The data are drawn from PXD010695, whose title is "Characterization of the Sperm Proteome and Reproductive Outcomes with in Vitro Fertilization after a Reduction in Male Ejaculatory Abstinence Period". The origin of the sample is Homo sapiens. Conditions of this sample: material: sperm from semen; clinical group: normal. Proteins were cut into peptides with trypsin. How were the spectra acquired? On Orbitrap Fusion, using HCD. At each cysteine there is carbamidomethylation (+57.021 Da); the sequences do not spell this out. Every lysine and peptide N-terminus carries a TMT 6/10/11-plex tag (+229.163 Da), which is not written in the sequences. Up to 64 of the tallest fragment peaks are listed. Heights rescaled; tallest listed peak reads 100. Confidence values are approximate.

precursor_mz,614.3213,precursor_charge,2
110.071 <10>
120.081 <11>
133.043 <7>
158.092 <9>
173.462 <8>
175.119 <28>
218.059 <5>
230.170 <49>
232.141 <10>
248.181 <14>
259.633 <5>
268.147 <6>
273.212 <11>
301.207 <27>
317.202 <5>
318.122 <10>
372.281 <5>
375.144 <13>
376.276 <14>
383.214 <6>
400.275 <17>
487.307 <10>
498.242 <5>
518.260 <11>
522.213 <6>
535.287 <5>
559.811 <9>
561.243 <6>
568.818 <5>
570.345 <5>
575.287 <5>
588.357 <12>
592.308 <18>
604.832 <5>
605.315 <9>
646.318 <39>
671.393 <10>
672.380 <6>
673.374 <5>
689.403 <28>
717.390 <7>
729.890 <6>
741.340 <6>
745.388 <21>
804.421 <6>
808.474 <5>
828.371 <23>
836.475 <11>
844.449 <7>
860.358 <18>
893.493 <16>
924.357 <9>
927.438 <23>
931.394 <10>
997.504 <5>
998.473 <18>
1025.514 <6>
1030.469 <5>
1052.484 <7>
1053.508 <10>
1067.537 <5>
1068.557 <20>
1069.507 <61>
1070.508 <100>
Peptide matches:
- AVSTTFGCR, probability 99%
Share of listed intensity explained: 40%
Protein match: Disco-interacting protein 2 homolog A (DIP2A, Q14689)
Interpreted peaks:
| m/z | ion |
|---|---|
| 120.081 | imm. F |
| 133.043 | imm. C(cam) |
| 158.092 | y1-NH3 |
| 175.119 | y1 |
| 230.170 | intact tag |
| 273.212 | a1 |
| 301.207 | b1 |
| 318.122 | y2-NH3 |
| 372.281 | a2 |
| 375.144 | y3-NH3 |
| 400.275 | b2 |
| 487.307 | b3 |
| 522.213 | y4-NH3 |
| 570.345 | b4-H2O |
| 588.357 | b4 |
| 605.315 | precursor-H2O^2 |
| 671.393 | b5-H2O |
| 689.403 | b5 |
| 741.340 | y6 |
| 808.474 | a6 |
| 828.371 | y7 |
| 836.475 | b6 |
| 893.493 | b7 |
| 927.438 | y8 |